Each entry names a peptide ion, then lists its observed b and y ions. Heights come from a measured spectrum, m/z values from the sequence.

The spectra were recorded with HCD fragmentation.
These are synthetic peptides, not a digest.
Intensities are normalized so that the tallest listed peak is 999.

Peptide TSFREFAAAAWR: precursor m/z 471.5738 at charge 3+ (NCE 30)
175.12   240 y_1
189.09   140 b_2
216.62   20 y_3^2
252.14   50 y_4^2
287.66   40 y_5^2
311.15   30 b_5^2
361.20   280 y_2
384.69   50 b_6^2
420.21   60 b_7^2
432.24   719 y_3
455.72   30 b_8^2
492.26   50 b_4
503.27   939 y_4
539.28   100 y_9^2
574.31   889 y_5
612.82   999 y_10^2
621.30   140 b_5
645.35   260 y_6
656.33   859 y_11^2
768.37   250 b_6
792.42   30 y_7
839.40   340 b_7
910.44   150 b_8
921.46   30 y_8
981.48   20 b_9

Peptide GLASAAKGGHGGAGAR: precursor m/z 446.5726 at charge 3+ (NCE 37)
171.11   390 b_2
175.12   110 y_1
242.15   60 b_3
246.16   10 y_2
303.18   40 y_3
313.16   120 y_7^2
341.67   40 y_8^2
370.18   170 y_9^2
374.21   40 y_4
431.24   130 y_5
434.23   330 y_10^2
469.75   210 y_11^2
488.26   559 y_6
505.27   100 y_12^2
548.78   100 y_13^2
584.30   70 y_14^2
625.32   160 y_7
682.34   200 y_8
739.36   999 y_9
850.45   30 b_10
867.45   170 y_10
938.49   70 y_11
1009.53   20 y_12

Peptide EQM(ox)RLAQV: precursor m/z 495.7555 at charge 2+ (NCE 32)
118.09   619 y_1
246.14   340 y_2
258.11   180 b_2
281.13   40 b_4^2
317.18   100 y_3
337.67   80 b_5^2
373.19   100 b_6^2
437.22   60 b_7^2
561.24   300 b_4
586.37   220 y_5
674.33   180 b_5
733.40   559 y_6
745.37   999 b_6
873.42   380 b_7

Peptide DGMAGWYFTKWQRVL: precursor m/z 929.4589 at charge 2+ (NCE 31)
304.10   529 b_3
375.13   130 b_4
387.27   210 y_3
432.15   240 b_5
465.78   60 y_7^2
515.33   350 y_4
539.31   50 y_8^2
618.23   230 b_6
620.85   200 y_9^2
701.41   699 y_5
713.89   250 y_10^2
742.40   390 y_11^2
777.91   370 y_12^2
781.30   180 b_7
814.38   210 b_13^2
829.50   380 y_6
843.43   150 y_13^2
863.91   160 b_14^2
871.95   350 y_14^2
928.37   80 b_8
930.55   649 y_7
1077.62   799 y_8
1240.68   999 y_9
1426.76   230 y_10
1483.78   420 y_11
1554.82   130 y_12

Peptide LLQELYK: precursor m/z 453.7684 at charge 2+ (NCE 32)
147.11   300 y_1
227.18   270 b_2
310.18   559 y_2
355.23   30 b_3
397.23   40 y_6^2
423.26   340 y_3
484.28   140 b_4
552.30   320 y_4
680.36   999 y_5
793.45   759 y_6

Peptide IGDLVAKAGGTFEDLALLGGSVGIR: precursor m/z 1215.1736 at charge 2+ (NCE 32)
175.12   235 y_1
286.14   588 b_3
345.22   176 y_3
399.22   470 b_4
444.29   59 y_4
498.29   353 b_5
569.33   294 b_6
588.35   118 y_6
645.37   470 y_7
697.42   176 b_7
758.45   294 y_8
768.46   646 b_8
825.48   176 b_9
871.54   294 y_9
882.50   59 b_10
931.01   529 y_19^2
942.57   235 y_10
966.53   411 y_20^2
1016.07   176 y_21^2
1055.66   470 y_11
1072.61   176 y_22^2
1130.62   118 b_12
1158.63   59 y_24^2
1170.68   235 y_12
1259.66   59 b_13
1299.73   176 y_13
1374.69   176 b_14
1446.80   235 y_14
1547.84   118 y_15
1604.86   294 y_16
1661.89   999 y_17
1671.90   59 b_17
1732.92   999 y_18
1784.98   59 b_18
1861.02   235 y_19
1932.05   294 y_20

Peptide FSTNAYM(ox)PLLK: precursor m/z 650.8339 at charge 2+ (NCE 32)
147.11   200 y_1
235.11   280 b_2
260.20   210 y_2
336.16   10 b_3
373.28   30 y_3
390.72   20 y_6^2
426.24   20 y_7^2
450.20   50 b_4
470.33   999 y_4
483.26   20 y_8^2
521.24   130 b_5
533.78   20 y_9^2
617.37   380 y_5
780.43   629 y_6
831.33   10 b_7
851.47   430 y_7
965.51   290 y_8
1066.56   180 y_9
1153.59   100 y_10

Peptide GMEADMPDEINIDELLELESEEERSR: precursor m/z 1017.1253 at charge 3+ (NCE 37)
175.12   169 y_1
189.07   445 b_2
318.11   205 b_3
418.25   96 y_3
504.18   96 b_5
547.29   84 y_4
567.77   108 y_9^2
676.34   72 y_5
688.84   72 y_11^2
745.38   72 y_12^2
809.90   590 y_13^2
867.41   144 y_14^2
892.41   169 y_7
923.96   132 y_15^2
980.98   169 y_16^2
1037.52   169 y_17^2
1102.04   433 y_18^2
1134.54   132 y_9
1159.55   84 y_19^2
1208.08   999 y_20^2
1273.60   120 y_21^2
1376.67   48 y_11

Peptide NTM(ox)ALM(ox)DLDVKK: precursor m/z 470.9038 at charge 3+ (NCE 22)
147.11   129 y_1
216.10   193 b_2
275.21   32 y_2
301.70   129 y_5^2
359.21   32 y_6^2
374.28   64 y_3
432.73   97 y_7^2
434.17   64 b_4
489.30   290 y_4
524.79   451 y_9^2
547.25   64 b_5
598.31   999 y_10^2
602.39   97 y_5
632.80   64 b_11^2
648.83   419 y_11^2
717.41   161 y_6
809.32   97 b_7
864.45   64 y_7

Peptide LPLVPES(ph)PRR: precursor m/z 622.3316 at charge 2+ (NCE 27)
175.12   90 y_1
211.14   260 b_2
324.23   320 b_3
411.19   150 y_6^2
423.30   350 b_4
428.27   70 y_3
460.72   110 y_7^2
565.79   290 y_9^2
595.27   50 y_4
649.39   20 b_6
821.37   999 y_6
920.43   160 y_7
1033.52   150 y_8
1130.57   20 y_9

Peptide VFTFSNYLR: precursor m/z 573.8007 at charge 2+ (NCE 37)
175.12   330 y_1
247.14   360 b_2
288.20   70 y_2
348.19   60 b_3
451.27   90 y_3
565.31   140 y_4
652.34   649 y_5
799.41   500 y_6
900.46   999 y_7
1047.53   160 y_8

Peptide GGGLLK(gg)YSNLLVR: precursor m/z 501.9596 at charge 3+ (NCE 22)
115.05   60 b_2
172.07   60 b_3
175.12   90 y_1
194.14   20 y_3^2
250.68   40 y_4^2
274.19   240 y_2
285.16   280 b_4
307.70   30 y_5^2
320.69   20 b_6^2
351.22   70 y_6^2
387.27   719 y_3
398.24   200 b_5
402.22   50 b_7^2
432.75   250 y_7^2
445.74   60 b_8^2
500.36   330 y_4
502.76   120 b_9^2
553.82   599 y_8^2
559.30   130 b_10^2
610.36   999 y_9^2
614.40   400 y_5
615.85   20 b_11^2
640.38   260 b_6
666.90   70 y_10^2
695.41   260 y_11^2
701.43   300 y_6
803.44   130 b_7
864.49   180 y_7
890.47   70 b_8
1004.52   140 b_9
1117.60   50 b_10